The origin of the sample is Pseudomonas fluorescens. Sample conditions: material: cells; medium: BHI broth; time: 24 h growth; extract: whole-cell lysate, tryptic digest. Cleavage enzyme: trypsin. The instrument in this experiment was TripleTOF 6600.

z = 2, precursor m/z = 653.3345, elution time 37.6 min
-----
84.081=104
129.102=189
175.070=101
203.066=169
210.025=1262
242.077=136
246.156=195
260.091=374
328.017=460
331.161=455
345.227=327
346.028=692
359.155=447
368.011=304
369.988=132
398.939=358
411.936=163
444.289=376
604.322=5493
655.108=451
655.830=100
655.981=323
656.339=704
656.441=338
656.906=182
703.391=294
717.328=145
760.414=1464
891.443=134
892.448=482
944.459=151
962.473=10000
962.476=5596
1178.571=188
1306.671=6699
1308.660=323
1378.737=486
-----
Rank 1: KSAQPTLIC[+57.0215]C[+57.0215]K (low, 60%); else anything else (low, 40%)
Neutral mass: 1304.654 Da
Fragment ions:
-----
84.081=104 "imm K-NH3"
129.102=189 "y1-H2O+"
175.070=101 "none"
203.066=169 "none"
210.025=1262 "none"
242.077=136 "none"
246.156=195 "none"
260.091=374 "none"
328.017=460 "none"
331.161=455 "none"
345.227=327 "none"
346.028=692 "none"
359.155=447 "none"
368.011=304 "none"
369.988=132 "none"
398.939=358 "none"
411.936=163 "none"
444.289=376 "none"
604.322=5493 "none"
655.108=451 "none"
655.830=100 "none"
655.981=323 "none"
656.339=704 "none"
656.441=338 "none"
656.906=182 "none"
703.391=294 "none"
717.328=145 "none"
760.414=1464 "none"
891.443=134 "y7+"
892.448=482 "none"
944.459=151 "none"
962.473=10000 "none"
962.476=5596 "none"
1178.571=188 "none"
1306.671=6699 "none"
1308.660=323 "none"
1378.737=486 "none"
-----